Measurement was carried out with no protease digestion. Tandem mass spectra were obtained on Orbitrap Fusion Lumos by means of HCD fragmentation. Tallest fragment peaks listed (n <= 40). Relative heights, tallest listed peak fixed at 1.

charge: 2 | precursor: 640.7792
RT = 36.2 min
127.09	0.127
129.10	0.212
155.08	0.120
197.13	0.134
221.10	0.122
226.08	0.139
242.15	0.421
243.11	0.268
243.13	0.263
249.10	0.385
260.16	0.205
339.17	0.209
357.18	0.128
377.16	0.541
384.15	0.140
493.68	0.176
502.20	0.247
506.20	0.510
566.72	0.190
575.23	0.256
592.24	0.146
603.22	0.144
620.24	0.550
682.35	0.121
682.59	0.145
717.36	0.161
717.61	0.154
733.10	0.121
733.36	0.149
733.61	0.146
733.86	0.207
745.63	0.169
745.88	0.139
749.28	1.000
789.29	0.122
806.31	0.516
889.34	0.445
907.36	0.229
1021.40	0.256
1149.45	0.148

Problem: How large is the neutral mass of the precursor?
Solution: 1279.544 Da, where the mass equals 2 times (m/z − 1.00728).

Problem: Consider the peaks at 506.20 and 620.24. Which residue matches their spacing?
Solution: Gap 114.04: asparagine (N), residue mass 114.04.

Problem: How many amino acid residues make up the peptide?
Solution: The peptide has 11 residues.

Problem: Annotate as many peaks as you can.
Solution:
749.28 b6
620.24 b5
377.16 b3
806.31 b7
506.20 b4
889.34 b8-H2O
242.15 y2-H2O
249.10 b2
243.11 int NQ
243.13 y2-NH3
575.23 b10^2
1021.40 b9
502.20 b9-H2O^2
907.36 b8
260.16 y2
566.72 b10-NH3^2
1149.45 b10
592.24 a5
603.22 b5-NH3
357.18 y3-NH3
221.10 a2
789.29 b7-NH3

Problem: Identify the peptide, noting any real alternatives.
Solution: [Gln->pyro-Glu]-QHQENEGTNQL, high, 99%

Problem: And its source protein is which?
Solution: Transcription initiation factor TFIID subunit 7 (TAF7, Q15545), residues 267 to 277.